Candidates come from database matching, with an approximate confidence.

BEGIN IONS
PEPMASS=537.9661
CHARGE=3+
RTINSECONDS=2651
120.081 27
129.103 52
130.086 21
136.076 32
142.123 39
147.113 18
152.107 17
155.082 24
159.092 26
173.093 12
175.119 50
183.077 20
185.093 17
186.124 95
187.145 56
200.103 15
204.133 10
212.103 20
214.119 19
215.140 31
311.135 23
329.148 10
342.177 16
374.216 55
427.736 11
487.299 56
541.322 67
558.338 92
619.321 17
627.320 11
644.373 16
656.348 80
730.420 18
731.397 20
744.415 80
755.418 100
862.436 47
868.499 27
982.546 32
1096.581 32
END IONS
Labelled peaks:
y1: 147.113
y4: 541.322
y5: 656.348
y6: 755.418
y7: 868.499
y8: 982.546
y9: 1096.581
b2: 215.140
y1-H2O: 129.103
y1-NH3: 130.086
a2: 187.145
internal LNN: 342.177
Leading candidate: LTTSLNNLVDTHRK
Match probability: 0.99
Modified residues: none; Elemental formula: C68H118N22O23; Theoretical neutral mass: 1610.8740 Da; Mass error: +1.5 ppm; Intensity explained: 38%; Cleavages seen: 8 of 13; Residues whose order the peaks leave open: L1-T2, T3-L5, T11-R13
Another precursor seems to contribute: EAQWALAQR (2+), giving y1 175.119, b3 329.148, y3 374.216, y4 487.299, y5 558.338, y6 744.415

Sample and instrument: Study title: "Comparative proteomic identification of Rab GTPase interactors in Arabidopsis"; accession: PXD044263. Organism of origin: Arabidopsis thaliana. Sample conditions: strain: Col-0; material: roots; treatment: naphthyl acetic acid; dose: 5 µM; time: 3 days after treatment (17 days growth); medium: 0.3x Murashige and Skoog, 1% sucrose, liquid; extract: anti-GFP co-immunoprecipitation of crosslinked microsomes. Proteins were proteolysed with trypsin. The experiment used Q Exactive as its mass spectrometer.